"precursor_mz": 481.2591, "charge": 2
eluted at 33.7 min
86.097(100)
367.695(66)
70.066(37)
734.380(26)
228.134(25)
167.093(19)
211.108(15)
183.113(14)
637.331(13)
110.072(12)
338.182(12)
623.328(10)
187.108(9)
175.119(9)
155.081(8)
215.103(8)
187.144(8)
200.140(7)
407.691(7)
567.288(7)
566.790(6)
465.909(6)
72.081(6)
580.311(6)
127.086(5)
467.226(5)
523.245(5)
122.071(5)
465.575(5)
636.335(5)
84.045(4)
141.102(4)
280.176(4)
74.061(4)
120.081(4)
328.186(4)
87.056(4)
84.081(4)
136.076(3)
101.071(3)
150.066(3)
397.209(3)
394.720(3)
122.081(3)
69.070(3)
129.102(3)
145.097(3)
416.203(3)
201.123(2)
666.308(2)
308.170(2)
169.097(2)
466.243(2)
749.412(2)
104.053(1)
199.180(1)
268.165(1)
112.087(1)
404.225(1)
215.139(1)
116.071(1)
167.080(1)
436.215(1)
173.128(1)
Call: INPGLEYR
Probability: 99%
PTMs: none; Molecular formula: C43H68N12O13; Intensity explained: 64%; Cleavages seen: 6 of 7; Source protein: Histone-lysine N-methyltransferase 2C (KMT2C, Q8NEZ4); Position in protein: 4132-4139; Organism: Homo sapiens; Precursor neutral mass: 960.504 Da; Residues whose order the peaks leave open: I1-N2
Explained peaks: 70.066 immonium P, 84.045 immonium E-H2O, 86.097 immonium L/I, 87.056 immonium N, 112.087 immonium R-NH3, 127.086 internal PG-CO, 136.076 immonium Y, 155.081 internal PG, 175.119 y1, 200.140 a2, 211.108 b2-NH3, 228.134 b2, 268.165 internal PGL, 338.182 y2, 367.695 y6^2, 397.209 internal PGLE, 416.203 y7-NH3^2, 467.226 y3, 580.311 y4, 637.331 y5, 734.380 y6

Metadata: The sample derives from Homo sapiens. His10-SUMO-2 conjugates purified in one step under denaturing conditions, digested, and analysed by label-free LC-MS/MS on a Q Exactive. Digestion of the proteins employed trypsin. Fragmentation = HCD.